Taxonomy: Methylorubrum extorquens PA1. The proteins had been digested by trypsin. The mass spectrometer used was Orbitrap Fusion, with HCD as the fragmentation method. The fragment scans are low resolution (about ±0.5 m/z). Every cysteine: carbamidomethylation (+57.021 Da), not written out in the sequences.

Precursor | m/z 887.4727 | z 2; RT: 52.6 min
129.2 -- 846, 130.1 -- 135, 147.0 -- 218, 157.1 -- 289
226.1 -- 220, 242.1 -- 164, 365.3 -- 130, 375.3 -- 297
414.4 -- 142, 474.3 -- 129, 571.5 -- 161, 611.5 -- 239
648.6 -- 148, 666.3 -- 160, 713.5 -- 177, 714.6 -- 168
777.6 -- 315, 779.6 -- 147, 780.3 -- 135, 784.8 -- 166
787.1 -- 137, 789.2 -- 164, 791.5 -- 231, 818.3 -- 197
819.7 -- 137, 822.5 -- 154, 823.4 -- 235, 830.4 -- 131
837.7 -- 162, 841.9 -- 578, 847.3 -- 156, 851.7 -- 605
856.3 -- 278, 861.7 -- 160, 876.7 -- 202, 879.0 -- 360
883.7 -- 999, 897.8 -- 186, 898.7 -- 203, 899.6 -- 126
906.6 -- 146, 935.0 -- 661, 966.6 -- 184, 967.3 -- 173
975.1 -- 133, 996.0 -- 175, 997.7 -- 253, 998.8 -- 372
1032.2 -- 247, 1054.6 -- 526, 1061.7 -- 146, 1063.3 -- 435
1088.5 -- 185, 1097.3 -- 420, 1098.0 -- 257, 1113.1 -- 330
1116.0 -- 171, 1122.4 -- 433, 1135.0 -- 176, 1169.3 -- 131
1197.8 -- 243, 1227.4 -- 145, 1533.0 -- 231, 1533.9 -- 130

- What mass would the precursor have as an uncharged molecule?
  Evaluating 2 × (m/z − 1.00728) gives 1772.931 Da.

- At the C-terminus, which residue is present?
  K, that is, lysine.

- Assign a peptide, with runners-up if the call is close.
  LKGDYAEVNAPQILDK
Estimated confidence: confident
Lower-ranked matches: none

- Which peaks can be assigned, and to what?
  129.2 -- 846 [y1-H2O+], 130.1 -- 135 [n/a], 147.0 -- 218 [n/a], 157.1 -- 289 [n/a]
226.1 -- 220 [n/a], 242.1 -- 164 [n/a], 365.3 -- 130 [n/a], 375.3 -- 297 [y3+]
414.4 -- 142 [b4+], 474.3 -- 129 [n/a], 571.5 -- 161 [n/a], 611.5 -- 239 [n/a]
648.6 -- 148 [n/a], 666.3 -- 160 [n/a], 713.5 -- 177 [y6+], 714.6 -- 168 [n/a]
777.6 -- 315 [b7+], 779.6 -- 147 [n/a], 780.3 -- 135 [n/a], 784.8 -- 166 [n/a]
787.1 -- 137 [n/a], 789.2 -- 164 [n/a], 791.5 -- 231 [n/a], 818.3 -- 197 [n/a]
819.7 -- 137 [n/a], 822.5 -- 154 [n/a], 823.4 -- 235 [n/a], 830.4 -- 131 [n/a]
837.7 -- 162 [n/a], 841.9 -- 578 [n/a], 847.3 -- 156 [n/a], 851.7 -- 605 [n/a]
856.3 -- 278 [n/a], 861.7 -- 160 [n/a], 876.7 -- 202 [n/a], 879.0 -- 360 [n/a]
883.7 -- 999 [n/a], 897.8 -- 186 [n/a], 898.7 -- 203 [y8+], 899.6 -- 126 [y8+ iso1]
906.6 -- 146 [n/a], 935.0 -- 661 [n/a], 966.6 -- 184 [n/a], 967.3 -- 173 [n/a]
975.1 -- 133 [n/a], 996.0 -- 175 [n/a], 997.7 -- 253 [y9+], 998.8 -- 372 [n/a]
1032.2 -- 247 [n/a], 1054.6 -- 526 [n/a], 1061.7 -- 146 [b10+], 1063.3 -- 435 [n/a]
1088.5 -- 185 [n/a], 1097.3 -- 420 [n/a], 1098.0 -- 257 [n/a], 1113.1 -- 330 [n/a]
1116.0 -- 171 [n/a], 1122.4 -- 433 [n/a], 1135.0 -- 176 [n/a], 1169.3 -- 131 [n/a]
1197.8 -- 243 [y11+], 1227.4 -- 145 [n/a], 1533.0 -- 231 [y14+], 1533.9 -- 130 [y14+ iso1]

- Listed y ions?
  y3, y6, y8, y9, y11 and y14.

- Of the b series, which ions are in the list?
  b4, b7 and b10.